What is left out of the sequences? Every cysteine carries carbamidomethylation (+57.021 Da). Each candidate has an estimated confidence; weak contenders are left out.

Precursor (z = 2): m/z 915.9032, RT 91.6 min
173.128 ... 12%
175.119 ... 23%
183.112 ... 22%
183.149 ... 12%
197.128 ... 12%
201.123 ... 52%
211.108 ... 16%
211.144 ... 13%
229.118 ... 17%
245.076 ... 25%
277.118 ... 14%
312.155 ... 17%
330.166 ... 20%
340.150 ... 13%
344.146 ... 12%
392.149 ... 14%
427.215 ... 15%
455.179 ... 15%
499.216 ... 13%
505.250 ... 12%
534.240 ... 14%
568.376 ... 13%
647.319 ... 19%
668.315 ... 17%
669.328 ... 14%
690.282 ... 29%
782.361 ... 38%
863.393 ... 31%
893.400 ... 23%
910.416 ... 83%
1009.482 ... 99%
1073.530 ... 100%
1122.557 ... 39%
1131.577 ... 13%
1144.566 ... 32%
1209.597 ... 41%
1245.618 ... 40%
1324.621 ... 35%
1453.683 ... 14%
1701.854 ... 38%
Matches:
* DDFEDSLVQNYCGLR (0.99)
Modified residues: only the fixed ones
Molecular formula: C77H115N21O29S
Calculated mass: 1829.7890 Da
Precursor error: +1.5 ppm
Bond coverage: 10 of 14
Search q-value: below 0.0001
Peaks accounted for:
| m/z | ion |
|---|---|
| 175.12 | y(1) |
| 505.25 | y(4) |
| 668.32 | y(5) |
| 782.36 | y(6) |
| 910.42 | y(7) |
| 1009.48 | y(8) |
| 1122.56 | y(9) |
| 1209.60 | y(10) |
| 1324.62 | y(11) |
| 1453.68 | y(12) |
| 893.40 | y(7)-NH3 |

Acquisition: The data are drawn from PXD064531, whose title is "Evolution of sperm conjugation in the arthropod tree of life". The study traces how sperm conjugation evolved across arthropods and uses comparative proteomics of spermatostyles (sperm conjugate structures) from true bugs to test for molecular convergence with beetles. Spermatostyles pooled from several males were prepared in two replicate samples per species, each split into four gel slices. The sample: organism: Cuerna striata; material: spermatostyles (pooled from several males); extract: SDS-PAGE gel slice, in-gel tryptic digest; fraction: gel slice 3. The proteins underwent trypsin digestion. MS instrument: Orbitrap Fusion Lumos.